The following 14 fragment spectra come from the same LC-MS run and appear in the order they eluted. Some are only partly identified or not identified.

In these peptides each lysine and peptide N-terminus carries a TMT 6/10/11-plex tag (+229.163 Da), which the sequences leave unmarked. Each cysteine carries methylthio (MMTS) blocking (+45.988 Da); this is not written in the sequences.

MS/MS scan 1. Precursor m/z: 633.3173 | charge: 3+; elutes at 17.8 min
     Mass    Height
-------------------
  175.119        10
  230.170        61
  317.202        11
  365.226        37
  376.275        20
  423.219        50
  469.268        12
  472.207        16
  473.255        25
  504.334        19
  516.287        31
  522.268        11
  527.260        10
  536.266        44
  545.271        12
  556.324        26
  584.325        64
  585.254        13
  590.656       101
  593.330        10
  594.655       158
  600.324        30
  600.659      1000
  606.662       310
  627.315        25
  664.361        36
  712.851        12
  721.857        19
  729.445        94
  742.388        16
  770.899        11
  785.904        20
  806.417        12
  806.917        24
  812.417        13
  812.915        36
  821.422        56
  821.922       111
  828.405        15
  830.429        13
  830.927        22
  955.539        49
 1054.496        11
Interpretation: SSS[Phospho]SERPEPQQK 50%; else SS[Phospho]SSERPEPQQK 45%
The peaks do not settle the modification site.
Protein match: SRSF protein kinase 2 (Srpk2, O54781)
Peak assignments (first sequence):
m/z 600.659: parent-H3PO4+++
m/z 729.445: y4
m/z 230.170: intact tag
m/z 423.219: b6-H3PO4++
m/z 955.539: y6
m/z 536.266: b8-H3PO4++
m/z 365.226: y4++
m/z 664.361: y9++
m/z 556.324: y7++
m/z 627.315: parent-H2O+++
m/z 473.255: b3-H3PO4
m/z 376.275: y1
m/z 504.334: y2
m/z 472.207: b6++
m/z 742.388: y11-H3PO4++
m/z 585.254: b8++
m/z 712.851: b11-H3PO4++
m/z 469.268: y6-H2O++
m/z 317.202: b1

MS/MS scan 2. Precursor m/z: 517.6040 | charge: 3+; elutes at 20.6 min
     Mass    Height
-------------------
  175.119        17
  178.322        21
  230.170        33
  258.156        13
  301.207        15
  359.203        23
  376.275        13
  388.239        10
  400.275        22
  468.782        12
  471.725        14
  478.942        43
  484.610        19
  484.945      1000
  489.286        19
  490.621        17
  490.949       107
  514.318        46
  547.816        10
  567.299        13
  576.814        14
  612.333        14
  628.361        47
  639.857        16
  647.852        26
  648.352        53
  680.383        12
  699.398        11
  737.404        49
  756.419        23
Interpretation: AVNNAGIS[Phospho]RPSR 98%
Theoretical neutral mass: 1549.7929 Da
Protein match: Myomesin 2 (Myom2, Q14BI5)
Stretches of unproven order: I7-S8, P10-S11
Peak assignments:
m/z 484.945: parent-H3PO4+++
m/z 628.361: b4
m/z 514.318: b3
m/z 230.170: intact tag
m/z 359.203: y3
m/z 756.419: b6
m/z 400.275: b2
m/z 175.119: y1
m/z 639.857: b11-H3PO4++
m/z 301.207: b1
m/z 576.814: y11-H3PO4++
m/z 258.156: y4++
m/z 699.398: b5
m/z 547.816: b9-H3PO4++

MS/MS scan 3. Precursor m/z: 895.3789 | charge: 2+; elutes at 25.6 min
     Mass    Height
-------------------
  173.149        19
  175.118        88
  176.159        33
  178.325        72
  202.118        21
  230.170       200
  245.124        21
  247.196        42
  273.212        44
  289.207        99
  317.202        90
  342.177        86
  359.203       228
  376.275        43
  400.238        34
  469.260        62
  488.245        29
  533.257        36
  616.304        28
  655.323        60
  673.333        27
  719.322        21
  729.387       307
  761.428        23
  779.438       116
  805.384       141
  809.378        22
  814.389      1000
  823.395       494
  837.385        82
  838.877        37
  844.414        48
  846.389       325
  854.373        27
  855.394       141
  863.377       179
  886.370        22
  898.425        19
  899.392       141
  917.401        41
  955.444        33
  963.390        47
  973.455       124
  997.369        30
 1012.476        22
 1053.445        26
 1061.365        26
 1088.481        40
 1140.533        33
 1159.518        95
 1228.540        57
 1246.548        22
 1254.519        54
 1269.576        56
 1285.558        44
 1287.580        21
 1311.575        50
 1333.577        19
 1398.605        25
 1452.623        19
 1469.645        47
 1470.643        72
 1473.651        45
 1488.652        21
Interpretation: SM[Oxidation]S[Phospho]ADEDLQEPSR 90%; else S[Phospho]M[Oxidation]SADEDLQEPSR 10%
The peaks do not settle the modification site.
Theoretical neutral mass: 1788.7440 Da
Protein match: Negative elongation factor E (Nelfe, P19426)
Stretches of unproven order: M2-S3, P11-S12
Peak assignments (first sequence):
m/z 846.389: parent-H3PO4++
m/z 729.387: y6
m/z 359.203: y3
m/z 230.170: intact tag
m/z 863.377: parent-CH4SO++
m/z 973.455: y8
m/z 289.207: a1
m/z 1159.518: y10
m/z 317.202: b1
m/z 175.118: y1
m/z 342.177: y3-NH3
m/z 1228.540: y11-H3PO4
m/z 844.414: y7
m/z 963.390: b7-H3PO4
m/z 1088.481: y9
m/z 533.257: b3-H3PO4
m/z 400.238: b2-CH4SO
m/z 955.444: y8-H2O
m/z 997.369: b7-CH4SO
m/z 488.245: y4
m/z 616.304: y5
m/z 1061.365: b7
m/z 886.370: parent-H2O++
m/z 719.322: b5-H3PO4
m/z 245.124: y2-NH3
m/z 1333.577: b10-H3PO4

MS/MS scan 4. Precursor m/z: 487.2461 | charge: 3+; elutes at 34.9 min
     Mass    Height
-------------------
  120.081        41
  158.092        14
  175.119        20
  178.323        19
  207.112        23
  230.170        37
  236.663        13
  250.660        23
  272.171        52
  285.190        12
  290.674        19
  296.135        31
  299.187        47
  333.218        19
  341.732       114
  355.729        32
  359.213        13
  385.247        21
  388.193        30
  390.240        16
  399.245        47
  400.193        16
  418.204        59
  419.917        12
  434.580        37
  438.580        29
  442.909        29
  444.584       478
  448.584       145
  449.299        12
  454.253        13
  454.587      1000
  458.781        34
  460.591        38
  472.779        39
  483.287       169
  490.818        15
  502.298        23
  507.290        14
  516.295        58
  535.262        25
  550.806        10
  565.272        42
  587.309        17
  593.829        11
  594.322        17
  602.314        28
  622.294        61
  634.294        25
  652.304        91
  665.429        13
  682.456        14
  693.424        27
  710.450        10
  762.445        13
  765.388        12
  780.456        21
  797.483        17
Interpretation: RGGPISFSS[Phospho]SR 45%; else RGGPISFS[Phospho]SSR 40%; else RGGPISFSSS[Phospho]R 10%
The peaks do not settle the modification site.
Protein match: Myosin-10 (Myh10, Q61879)
Peak assignments (first sequence):
m/z 454.587: parent-H3PO4+++
m/z 483.287: b3-NH3
m/z 652.304: y6-H3PO4
m/z 418.204: y4-H3PO4
m/z 516.295: b8++
m/z 299.187: b4++
m/z 399.245: b6++
m/z 565.272: y5-H3PO4
m/z 120.081: imm. F
m/z 472.779: b7++
m/z 230.170: intact tag
m/z 355.729: b5++
m/z 693.424: b5-NH3
m/z 250.660: b3++
m/z 780.456: b6-NH3
m/z 175.119: y1
m/z 290.674: b4-NH3++
m/z 797.483: b6
m/z 594.322: b10-H3PO4++
m/z 390.240: b6-H2O++
m/z 507.290: b8-H2O++
m/z 158.092: y1-NH3
m/z 682.456: a5
m/z 765.388: y7-H3PO4
m/z 710.450: b5
m/z 550.806: b9-H3PO4++

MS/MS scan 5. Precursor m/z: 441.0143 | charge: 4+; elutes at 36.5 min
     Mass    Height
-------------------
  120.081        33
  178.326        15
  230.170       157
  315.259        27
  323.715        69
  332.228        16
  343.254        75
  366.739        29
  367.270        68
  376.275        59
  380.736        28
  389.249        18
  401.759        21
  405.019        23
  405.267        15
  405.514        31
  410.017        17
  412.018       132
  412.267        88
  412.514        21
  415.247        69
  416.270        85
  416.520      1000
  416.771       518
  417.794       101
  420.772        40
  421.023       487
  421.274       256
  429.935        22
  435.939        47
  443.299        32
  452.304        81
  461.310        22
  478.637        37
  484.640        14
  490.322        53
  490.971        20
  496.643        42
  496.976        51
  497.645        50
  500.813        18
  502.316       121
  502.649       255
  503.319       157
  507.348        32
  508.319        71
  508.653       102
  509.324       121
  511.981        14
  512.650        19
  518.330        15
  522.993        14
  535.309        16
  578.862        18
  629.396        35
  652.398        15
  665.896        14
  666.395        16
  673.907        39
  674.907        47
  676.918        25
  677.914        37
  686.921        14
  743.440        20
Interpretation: IFRNS[Phospho]TKK 98%
Theoretical neutral mass: 1760.0318 Da
Protein match: Phosphatidylcholine translocator ABCB4 (Abcb4, P21440)
Stretches of unproven order: none
Peak assignments:
m/z 416.520: parent-H3PO4++++
m/z 416.771: parent-H3PO4++++ isotope
m/z 230.170: intact tag
m/z 509.324: y5-H3PO4++
m/z 417.794: y3++
m/z 452.304: y4-H3PO4++
m/z 343.254: b1
m/z 323.715: b3++
m/z 415.247: b5-H3PO4++
m/z 367.270: y2++
m/z 376.275: y1
m/z 490.322: b2
m/z 629.396: b3-NH3
m/z 120.081: imm. F
m/z 380.736: b4++
m/z 315.259: a1
m/z 743.440: b4-NH3

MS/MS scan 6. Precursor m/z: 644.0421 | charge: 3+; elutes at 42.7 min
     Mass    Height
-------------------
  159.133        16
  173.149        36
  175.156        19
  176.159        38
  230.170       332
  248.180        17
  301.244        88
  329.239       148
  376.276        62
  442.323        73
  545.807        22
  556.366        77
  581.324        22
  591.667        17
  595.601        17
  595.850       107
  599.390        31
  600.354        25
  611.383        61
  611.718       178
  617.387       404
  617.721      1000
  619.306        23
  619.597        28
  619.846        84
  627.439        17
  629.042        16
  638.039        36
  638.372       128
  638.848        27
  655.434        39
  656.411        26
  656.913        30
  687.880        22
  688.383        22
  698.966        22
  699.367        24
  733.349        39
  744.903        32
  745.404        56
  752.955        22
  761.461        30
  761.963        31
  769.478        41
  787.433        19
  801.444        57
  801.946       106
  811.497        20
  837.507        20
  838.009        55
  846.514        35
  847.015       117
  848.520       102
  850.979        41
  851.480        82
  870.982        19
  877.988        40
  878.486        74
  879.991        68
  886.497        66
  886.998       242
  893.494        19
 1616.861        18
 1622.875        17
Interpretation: VINVNAKNY[Phospho]K 99%
Theoretical neutral mass: 1929.1057 Da
Protein match: Calsequestrin-1 (Casq1, O09165)
Stretches of unproven order: none
Peak assignments:
m/z 230.170: intact tag
m/z 329.239: b1
m/z 638.372: parent-NH3+++
m/z 801.946: y9++ isotope
m/z 301.244: a1
m/z 556.366: b3
m/z 442.323: b2
m/z 376.276: y1
m/z 611.383: parent-H3PO4+++
m/z 801.444: y9++
m/z 745.404: y8++ isotope
m/z 769.478: b5
m/z 655.434: b4
m/z 733.349: y3
m/z 638.039: parent-H2O+++
m/z 744.903: y8++
m/z 599.390: b7++
m/z 656.913: b8++ isotope
m/z 656.411: b8++
m/z 619.306: y2
m/z 688.383: y7++ isotope
m/z 687.880: y7++
m/z 581.324: y5++
m/z 545.807: y4++
m/z 627.439: a4

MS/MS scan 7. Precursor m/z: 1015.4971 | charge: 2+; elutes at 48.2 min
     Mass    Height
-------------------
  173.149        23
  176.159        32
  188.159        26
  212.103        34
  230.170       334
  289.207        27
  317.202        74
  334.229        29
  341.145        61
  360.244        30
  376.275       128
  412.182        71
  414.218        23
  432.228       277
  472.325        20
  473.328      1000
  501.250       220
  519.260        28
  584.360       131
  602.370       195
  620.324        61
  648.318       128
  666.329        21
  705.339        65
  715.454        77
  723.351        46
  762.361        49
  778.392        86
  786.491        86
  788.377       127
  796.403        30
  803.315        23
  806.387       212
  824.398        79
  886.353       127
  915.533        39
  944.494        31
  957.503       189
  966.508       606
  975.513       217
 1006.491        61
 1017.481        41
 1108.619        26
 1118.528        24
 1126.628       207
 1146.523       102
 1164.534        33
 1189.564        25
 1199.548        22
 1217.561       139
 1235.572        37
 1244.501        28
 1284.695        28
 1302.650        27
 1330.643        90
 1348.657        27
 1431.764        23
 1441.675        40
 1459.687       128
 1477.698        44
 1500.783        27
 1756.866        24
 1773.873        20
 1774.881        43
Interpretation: SDS[Phospho]FGTPNEAIEPK 90%; else SDSFGT[Phospho]PNEAIEPK 10%
The peaks do not settle the modification site.
Theoretical neutral mass: 2028.9811 Da
Stretches of unproven order: P7-N8
Peak assignments (first sequence):
m/z 473.328: y2
m/z 966.508: parent-H3PO4++
m/z 230.170: intact tag
m/z 432.228: b2
m/z 501.250: b3-H3PO4
m/z 806.387: b6-H3PO4
m/z 1126.628: y8
m/z 602.370: y3
m/z 1217.561: b10-H3PO4
m/z 584.360: y3-H2O
m/z 376.275: y1
m/z 1459.687: b12-H3PO4
m/z 648.318: b4-H3PO4
m/z 886.353: b6-H2O
m/z 1146.523: b9-H3PO4
m/z 1330.643: b11-H3PO4
m/z 786.491: y5
m/z 715.454: y4
m/z 317.202: b1
m/z 412.182: internal-PNEA
m/z 705.339: b5-H3PO4
m/z 341.145: internal-PNE
m/z 1006.491: parent-H2O++
m/z 1017.481: b8-H3PO4
m/z 915.533: y6
m/z 212.103: internal-PN
m/z 1244.501: b9
m/z 1284.695: y10
m/z 289.207: a1
m/z 1500.783: y12-H3PO4
m/z 1108.619: y8-H2O
m/z 1431.764: y11
m/z 803.315: b5
m/z 414.218: b2-H2O

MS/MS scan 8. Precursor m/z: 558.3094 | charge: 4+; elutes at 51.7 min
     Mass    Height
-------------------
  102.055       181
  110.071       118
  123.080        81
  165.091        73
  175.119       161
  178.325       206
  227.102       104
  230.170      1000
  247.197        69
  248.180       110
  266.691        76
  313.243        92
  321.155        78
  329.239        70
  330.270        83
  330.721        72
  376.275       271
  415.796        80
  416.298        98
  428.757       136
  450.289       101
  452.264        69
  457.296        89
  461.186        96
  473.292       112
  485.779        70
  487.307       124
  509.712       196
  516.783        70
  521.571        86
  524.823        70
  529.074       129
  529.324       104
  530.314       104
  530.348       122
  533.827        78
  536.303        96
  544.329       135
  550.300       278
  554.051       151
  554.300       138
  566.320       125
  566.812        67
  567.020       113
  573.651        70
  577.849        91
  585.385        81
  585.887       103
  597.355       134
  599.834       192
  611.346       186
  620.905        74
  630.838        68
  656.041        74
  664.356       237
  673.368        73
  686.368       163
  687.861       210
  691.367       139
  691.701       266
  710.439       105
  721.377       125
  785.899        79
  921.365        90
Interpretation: VRELENEVENEQKR 99%
Theoretical neutral mass: 2229.2119 Da
Protein match: Myosin-4 (Myh4, Q5SX39)
Stretches of unproven order: R2-E5
Peak assignments:
m/z 230.170: intact tag
m/z 550.300: b7++
m/z 664.356: b9++
m/z 687.861: y9++
m/z 599.834: b8++
m/z 102.055: imm. E
m/z 175.119: y1
m/z 554.051: parent-NH3++++
m/z 554.300: parent-NH3++++ isotope
m/z 428.757: b5++
m/z 597.355: b3-NH3
m/z 566.320: y7++
m/z 721.377: b10++
m/z 710.439: b4-NH3
m/z 785.899: b11++
m/z 266.691: y2++
m/z 330.721: y3++
m/z 485.779: b6++
m/z 516.783: y6++
m/z 329.239: b1
m/z 452.264: y5++
m/z 630.838: y8++

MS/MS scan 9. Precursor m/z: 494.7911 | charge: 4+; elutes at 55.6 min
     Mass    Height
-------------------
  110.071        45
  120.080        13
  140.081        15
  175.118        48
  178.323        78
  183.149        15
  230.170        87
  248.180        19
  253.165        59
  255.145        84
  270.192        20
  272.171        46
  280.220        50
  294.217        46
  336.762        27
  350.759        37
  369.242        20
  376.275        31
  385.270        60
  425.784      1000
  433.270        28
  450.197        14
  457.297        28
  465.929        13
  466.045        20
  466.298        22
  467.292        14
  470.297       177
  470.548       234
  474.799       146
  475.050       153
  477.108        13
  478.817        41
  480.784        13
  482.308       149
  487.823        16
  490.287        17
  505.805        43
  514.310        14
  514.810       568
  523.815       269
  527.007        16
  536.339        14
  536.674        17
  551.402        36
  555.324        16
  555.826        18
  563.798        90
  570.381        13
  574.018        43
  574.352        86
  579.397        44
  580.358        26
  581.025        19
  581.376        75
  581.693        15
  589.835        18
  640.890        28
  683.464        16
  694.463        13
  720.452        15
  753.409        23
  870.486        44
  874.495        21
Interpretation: KLS[Phospho]SGDLRVPIPR 98%
Theoretical neutral mass: 1975.1385 Da
Protein match: Pleckstrin homology-like domain family B member 1 (Phldb1, Q6PDH0)
Stretches of unproven order: S4-D6, P10-I11
Peak assignments:
m/z 425.784: y7++
m/z 514.810: b6-H3PO4++
m/z 470.548: parent-H3PO4++++ isotope
m/z 470.297: parent-H3PO4++++
m/z 482.308: y4
m/z 563.798: b6++
m/z 230.170: intact tag
m/z 255.145: y2-NH3
m/z 581.376: y5
m/z 385.270: b3-H3PO4++
m/z 175.118: y1
m/z 294.217: b1++
m/z 272.171: y2
m/z 350.759: b2++
m/z 457.297: b5-H3PO4++
m/z 369.242: y6++
m/z 270.192: internal-LR
m/z 555.826: y10++ isotope
m/z 589.835: y11-H3PO4++
m/z 490.287: parent-H2O++++
m/z 555.324: y10++
m/z 720.452: y6-NH3
m/z 465.929: b8+++

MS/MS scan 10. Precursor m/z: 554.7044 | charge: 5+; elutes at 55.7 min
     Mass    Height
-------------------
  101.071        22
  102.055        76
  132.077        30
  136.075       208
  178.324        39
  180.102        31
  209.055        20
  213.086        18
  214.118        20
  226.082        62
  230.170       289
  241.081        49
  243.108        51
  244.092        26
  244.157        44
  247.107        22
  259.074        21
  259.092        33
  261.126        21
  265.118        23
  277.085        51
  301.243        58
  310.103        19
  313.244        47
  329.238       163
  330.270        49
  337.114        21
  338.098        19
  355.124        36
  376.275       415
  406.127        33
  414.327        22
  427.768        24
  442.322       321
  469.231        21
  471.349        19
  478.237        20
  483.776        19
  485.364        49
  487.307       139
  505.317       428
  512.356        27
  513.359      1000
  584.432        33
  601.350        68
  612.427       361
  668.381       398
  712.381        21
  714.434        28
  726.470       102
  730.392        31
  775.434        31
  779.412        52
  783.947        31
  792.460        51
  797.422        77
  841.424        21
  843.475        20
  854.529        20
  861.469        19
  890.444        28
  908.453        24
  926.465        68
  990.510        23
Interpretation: VLAVNQENEKLM[Oxidation]EEYEK 99%
Theoretical neutral mass: 2768.4875 Da
Protein match: Alpha-actinin-3 (Actn3, O88990)
Stretches of unproven order: E7-K10, L11-M12
Peak assignments:
m/z 513.359: b3
m/z 505.317: y2
m/z 376.275: y1
m/z 668.381: y3
m/z 612.427: b4
m/z 442.322: b2
m/z 230.170: intact tag
m/z 136.075: imm. Y
m/z 329.238: b1
m/z 487.307: y2-H2O
m/z 726.470: b5
m/z 797.422: y4
m/z 102.055: imm. E
m/z 601.350: internal-NEK
m/z 926.465: y5
m/z 226.082: internal-EN-H2O
m/z 301.243: a1
m/z 779.412: y4-H2O
m/z 277.085: internal-M[Oxidation]E
m/z 243.108: internal-NQ
m/z 792.460: b10++
m/z 485.364: a3
m/z 241.081: internal-EE-H2O
m/z 244.157: y2-H2O++
m/z 259.092: internal-EE
m/z 584.432: a4
m/z 406.127: internal-M[Oxidation]EE
m/z 783.947: b10-NH3++
m/z 730.392: internal-ENEK
m/z 714.434: internal-NEKL
m/z 244.092: internal-EN
m/z 908.453: y5-H2O
m/z 414.327: a2
m/z 101.071: imm. Q
m/z 259.074: internal-M[Oxidation]E-H2O
m/z 261.126: internal-LM[Oxidation]
m/z 854.529: b6
m/z 214.118: internal-VN
m/z 471.349: internal-KL

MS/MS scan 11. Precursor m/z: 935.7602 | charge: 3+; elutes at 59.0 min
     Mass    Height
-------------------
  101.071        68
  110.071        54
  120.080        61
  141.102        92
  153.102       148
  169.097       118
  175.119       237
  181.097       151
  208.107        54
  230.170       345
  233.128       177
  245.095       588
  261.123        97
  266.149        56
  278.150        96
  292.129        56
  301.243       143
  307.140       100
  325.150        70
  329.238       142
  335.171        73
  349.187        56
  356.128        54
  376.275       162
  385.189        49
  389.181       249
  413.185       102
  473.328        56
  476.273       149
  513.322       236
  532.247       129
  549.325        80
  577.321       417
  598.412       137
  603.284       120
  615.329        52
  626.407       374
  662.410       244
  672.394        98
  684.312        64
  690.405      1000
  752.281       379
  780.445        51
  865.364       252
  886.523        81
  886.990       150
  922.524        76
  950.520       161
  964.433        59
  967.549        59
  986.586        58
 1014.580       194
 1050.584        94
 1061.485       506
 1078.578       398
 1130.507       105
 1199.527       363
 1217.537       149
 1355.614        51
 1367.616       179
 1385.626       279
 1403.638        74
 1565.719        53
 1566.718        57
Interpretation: VM[Oxidation]TIPYQPM[Oxidation]PASS[Phospho]PVICAGGQDR 95%; else VM[Oxidation]TIPYQPM[Oxidation]PAS[Phospho]SPVICAGGQDR 5%
The peaks do not settle the modification site.
Theoretical neutral mass: 2804.2610 Da
Protein match: Poly(rC)-binding protein 1 (Pcbp1, P60335)
Stretches of unproven order: P5-Y6, P8-S13, G19-D22
Peak assignments (first sequence):
m/z 690.405: b4
m/z 245.095: internal-PM[Oxidation]
m/z 1061.485: y10
m/z 577.321: b3
m/z 1078.578: b7
m/z 752.281: y7
m/z 626.407: b4-CH4SO
m/z 230.170: intact tag
m/z 1385.626: y14-H3PO4
m/z 865.364: y8
m/z 389.181: internal-PYQ
m/z 662.410: a4
m/z 175.119: y1
m/z 513.322: b3-CH4SO
m/z 1014.580: b7-CH4SO
m/z 233.128: internal-PY-CO
m/z 950.520: b6
m/z 476.273: b2
m/z 1217.537: y12-H3PO4
m/z 301.243: a1
m/z 329.238: b1
m/z 532.247: y5
m/z 603.284: y6
m/z 169.097: internal-PA
m/z 1130.507: y11-H3PO4
m/z 413.185: internal-PM[Oxidation]PA
m/z 672.394: b4-H2O
m/z 261.123: internal-PY
m/z 1050.584: a7
m/z 141.102: internal-PA-CO
m/z 886.523: b6-CH4SO
m/z 549.325: a3
m/z 922.524: a6
m/z 101.071: imm. Q
m/z 964.433: y9
m/z 292.129: internal-YQ

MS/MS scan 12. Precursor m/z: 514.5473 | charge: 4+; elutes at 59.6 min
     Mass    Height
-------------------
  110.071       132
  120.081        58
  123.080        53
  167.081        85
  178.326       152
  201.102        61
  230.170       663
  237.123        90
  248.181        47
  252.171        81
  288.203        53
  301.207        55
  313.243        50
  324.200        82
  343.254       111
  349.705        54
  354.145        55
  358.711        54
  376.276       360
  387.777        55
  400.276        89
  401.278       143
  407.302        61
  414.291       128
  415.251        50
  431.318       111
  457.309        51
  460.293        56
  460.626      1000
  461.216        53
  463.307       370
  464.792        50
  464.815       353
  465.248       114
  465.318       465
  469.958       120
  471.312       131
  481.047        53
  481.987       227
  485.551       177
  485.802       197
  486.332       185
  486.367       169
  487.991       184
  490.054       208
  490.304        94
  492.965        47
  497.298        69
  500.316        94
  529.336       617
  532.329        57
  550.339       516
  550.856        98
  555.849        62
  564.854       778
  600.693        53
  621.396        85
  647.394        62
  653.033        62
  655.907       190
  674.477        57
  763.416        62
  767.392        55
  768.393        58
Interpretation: KLLDEALS[Phospho]PSSK 99%
Theoretical neutral mass: 2054.1633 Da
Protein match: Chromosome alignment-maintaining phosphoprotein 1 (Champ1, Q8K327)
Stretches of unproven order: K1-L3
Peak assignments:
m/z 564.854: b6++
m/z 230.170: intact tag
m/z 529.336: b5++
m/z 550.339: y3
m/z 463.307: y2
m/z 376.276: y1
m/z 464.815: b4++
m/z 490.054: parent-H3PO4++++
m/z 655.907: b8-H3PO4++
m/z 490.304: parent-H3PO4++++ isotope
m/z 621.396: b7++
m/z 324.200: y4++
m/z 647.394: y4
m/z 555.849: b6-H2O++
m/z 407.302: b3++
m/z 532.329: y3-H2O
m/z 358.711: y5-H3PO4++
m/z 415.251: y6-H3PO4++

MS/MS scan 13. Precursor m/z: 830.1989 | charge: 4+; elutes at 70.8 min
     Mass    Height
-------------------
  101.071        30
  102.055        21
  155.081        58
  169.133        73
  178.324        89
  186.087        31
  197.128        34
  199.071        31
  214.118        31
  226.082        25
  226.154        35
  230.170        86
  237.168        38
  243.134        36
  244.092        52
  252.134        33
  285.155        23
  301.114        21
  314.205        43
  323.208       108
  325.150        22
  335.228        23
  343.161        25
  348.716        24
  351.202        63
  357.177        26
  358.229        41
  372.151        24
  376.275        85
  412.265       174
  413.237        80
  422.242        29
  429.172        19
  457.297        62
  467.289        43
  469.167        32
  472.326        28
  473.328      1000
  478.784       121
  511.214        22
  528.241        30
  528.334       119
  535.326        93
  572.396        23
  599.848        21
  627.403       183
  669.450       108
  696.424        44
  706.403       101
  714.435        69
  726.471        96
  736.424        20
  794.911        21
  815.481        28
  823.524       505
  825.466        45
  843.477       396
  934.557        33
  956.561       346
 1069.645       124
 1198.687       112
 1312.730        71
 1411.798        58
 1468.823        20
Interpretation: QVAVSELLENVGQVNEQDGGAQPGPVPK 99%
Theoretical neutral mass: 3316.7669 Da
Protein match: Wolframin (Wfs1, P56695)
Stretches of unproven order: Q13-Q22
Peak assignments:
m/z 473.328: y2
m/z 823.524: y6
m/z 843.477: b6
m/z 956.561: b7
m/z 627.403: b4
m/z 412.265: y6++
m/z 1069.645: b8
m/z 528.334: b3
m/z 1198.687: b9
m/z 669.450: y4
m/z 726.471: y5
m/z 230.170: intact tag
m/z 376.275: y1
m/z 169.133: internal-PV-CO
m/z 1312.730: b10
m/z 714.435: b5
m/z 351.202: internal-PGPV
m/z 457.297: b2
m/z 155.081: internal-PG
m/z 1411.798: b11
m/z 244.092: internal-EN
m/z 825.466: b6-H2O
m/z 696.424: b5-H2O
m/z 358.229: b1
m/z 237.168: y2++
m/z 243.134: internal-EL
m/z 197.128: internal-PV
m/z 252.134: internal-PGP
m/z 934.557: y7-NH3
m/z 214.118: internal-NV
m/z 186.087: internal-GQ
m/z 101.071: imm. Q
m/z 815.481: a6
m/z 357.177: internal-LEN
m/z 343.161: internal-ENV
m/z 226.082: internal-EN-H2O
m/z 372.151: internal-NEQ
m/z 335.228: y4++
m/z 285.155: internal-VGQ
m/z 572.396: y3
m/z 325.150: internal-ENV-H2O
m/z 102.055: imm. E
m/z 301.114: internal-QDG
m/z 1468.823: b12

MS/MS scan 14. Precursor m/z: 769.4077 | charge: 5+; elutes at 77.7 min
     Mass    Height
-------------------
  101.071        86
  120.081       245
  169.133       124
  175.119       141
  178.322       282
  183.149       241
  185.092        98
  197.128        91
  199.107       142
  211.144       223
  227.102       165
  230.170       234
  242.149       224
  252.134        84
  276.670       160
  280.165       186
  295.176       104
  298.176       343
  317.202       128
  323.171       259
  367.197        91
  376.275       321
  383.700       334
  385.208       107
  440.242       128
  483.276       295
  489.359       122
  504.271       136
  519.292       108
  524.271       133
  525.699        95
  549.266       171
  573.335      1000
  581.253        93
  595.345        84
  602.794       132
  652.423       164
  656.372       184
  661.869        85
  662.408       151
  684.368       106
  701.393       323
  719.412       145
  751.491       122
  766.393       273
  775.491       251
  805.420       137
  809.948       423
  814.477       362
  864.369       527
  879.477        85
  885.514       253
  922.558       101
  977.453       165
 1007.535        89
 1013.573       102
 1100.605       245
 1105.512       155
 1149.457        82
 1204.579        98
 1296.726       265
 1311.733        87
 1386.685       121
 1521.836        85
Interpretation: SPS[Phospho]PGELQVLSPLSPLSPEPPGAPVSQALQPTSLR 90%
Theoretical neutral mass: 3842.0070 Da
Protein match: Synaptopodin 2-like protein (Synpo2l, Q8BWB1)
Stretches of unproven order: P2-S3, P4-E6, L10-E19, P21-A23, P24-V25, P31-L34
Peak assignments:
m/z 573.335: y5
m/z 864.369: b6
m/z 809.948: y16++
m/z 814.477: y7
m/z 298.176: internal-LSP
m/z 701.393: y6
m/z 483.276: b3-H3PO4
m/z 766.393: b6-H3PO4
m/z 1296.726: y12
m/z 323.171: internal-PPGA
m/z 885.514: y8
m/z 1100.605: y10
m/z 183.149: internal-PL-CO
m/z 230.170: intact tag
m/z 242.149: internal-LQ
m/z 211.144: internal-PL
m/z 280.165: internal-LSP-H2O
m/z 549.266: internal-PEPPGA
m/z 227.102: internal-PE
m/z 977.453: b7
m/z 1105.512: b8
m/z 199.107: internal-PT
m/z 175.119: y1
m/z 524.271: internal-PLSPE
m/z 317.202: b1
m/z 169.133: internal-PV-CO
m/z 1386.685: b11-H2O
m/z 519.292: internal-PPGAPV
m/z 385.208: internal-SPLS
m/z 684.368: y6-NH3
m/z 1013.573: y9
m/z 185.092: internal-SP
m/z 1204.579: b9
m/z 581.253: b3
m/z 197.128: internal-PV
m/z 1007.535: b8-H3PO4
m/z 101.071: imm. Q
m/z 1521.836: y15
m/z 879.477: b7-H3PO4
m/z 595.345: internal-PLSPLS
m/z 252.134: internal-PPG

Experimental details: The sample originates from Mus musculus. Conditions of this sample: strain: C57BL/6J; material: quadriceps muscle; extract: TiO2 phosphopeptide enrichment (acetyl-lysine flow-through); sex: female; mixed groups: young, aged, aged + Corylin, pooled reference. Cleaved with trypsin. Data acquired on Orbitrap Fusion Lumos.